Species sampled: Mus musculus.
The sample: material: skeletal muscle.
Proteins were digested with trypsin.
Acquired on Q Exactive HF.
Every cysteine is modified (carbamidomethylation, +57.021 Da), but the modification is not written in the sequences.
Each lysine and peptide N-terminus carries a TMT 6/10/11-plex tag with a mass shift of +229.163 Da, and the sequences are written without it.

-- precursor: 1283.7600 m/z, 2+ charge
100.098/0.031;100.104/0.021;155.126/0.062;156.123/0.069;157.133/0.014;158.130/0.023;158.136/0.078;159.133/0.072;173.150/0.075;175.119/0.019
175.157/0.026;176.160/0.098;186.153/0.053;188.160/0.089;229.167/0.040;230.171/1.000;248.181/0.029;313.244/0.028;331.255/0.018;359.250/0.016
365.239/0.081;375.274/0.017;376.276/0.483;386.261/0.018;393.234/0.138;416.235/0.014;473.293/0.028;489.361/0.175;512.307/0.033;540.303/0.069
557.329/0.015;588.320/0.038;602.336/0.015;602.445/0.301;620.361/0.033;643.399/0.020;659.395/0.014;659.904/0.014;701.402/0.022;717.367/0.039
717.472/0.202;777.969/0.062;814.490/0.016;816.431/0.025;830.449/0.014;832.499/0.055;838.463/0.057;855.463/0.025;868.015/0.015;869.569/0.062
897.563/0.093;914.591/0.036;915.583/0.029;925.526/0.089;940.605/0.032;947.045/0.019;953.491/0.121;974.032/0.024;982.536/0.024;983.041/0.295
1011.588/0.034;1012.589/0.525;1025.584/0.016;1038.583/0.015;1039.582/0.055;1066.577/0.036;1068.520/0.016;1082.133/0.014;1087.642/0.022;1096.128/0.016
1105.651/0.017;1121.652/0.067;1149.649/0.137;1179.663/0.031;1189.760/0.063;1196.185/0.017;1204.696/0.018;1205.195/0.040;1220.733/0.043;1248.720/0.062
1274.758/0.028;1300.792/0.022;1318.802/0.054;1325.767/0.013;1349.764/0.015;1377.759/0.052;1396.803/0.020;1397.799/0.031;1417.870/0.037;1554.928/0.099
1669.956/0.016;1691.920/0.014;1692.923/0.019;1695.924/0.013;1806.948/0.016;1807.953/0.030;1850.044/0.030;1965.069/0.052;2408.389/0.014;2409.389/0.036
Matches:
- YFKDHVEKDDIIK - 99%
PTMs: only the fixed ones
Elemental formula: C108[13C]16H196N22[15N]4O31
Calculated monoisotopic mass: 2565.4978 Da
Mass error: +3.0 ppm
Share of listed intensity explained: 72%
Bond coverage: 12 of 12
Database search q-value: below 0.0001
Protein match: Kelch-like protein 41 (Klhl41, A2AUC9)
Protein positions: 231-243
Species: Mus musculus
Precursor neutral mass: 2565.505 Da
Matched peaks:
230.17  whole tag
359.25  y(1)-NH3
365.24  a(1)
376.28  y(1)
393.23  b(1)
473.29  int(KD)
489.36  y(2)
512.31  a(2)
540.30  b(2)
588.32  int(KDD)
602.34  int(EKD)
602.45  y(3)
620.36  int(FKD)
659.90  y(7)^2+
701.40  int(VEKD)
717.37  int(EKDD)
717.47  y(4)
777.97  y(9)^2+
814.49  y(5)-H2O
832.50  y(5)
868.02  b(8)^2+
869.57  a(3)
897.56  b(3)
925.53  b(9)^2+
974.03  b(10)-H2O^2+
983.04  b(10)^2+
1012.59  b(4)
1039.58  b(11)^2+
1087.64  y(12)^2+
1096.13  b(12)^2+
1121.65  a(5)
1149.65  b(5)
1189.76  y(6)
1248.72  b(6)
1274.76  p-H2O^2+
1300.79  y(7)-H2O
1318.80  y(7)
1349.76  a(7)
1377.76  b(7)
1417.87  y(8)
1554.93  y(9)
1669.96  y(10)
1850.04  b(9)
1965.07  b(10)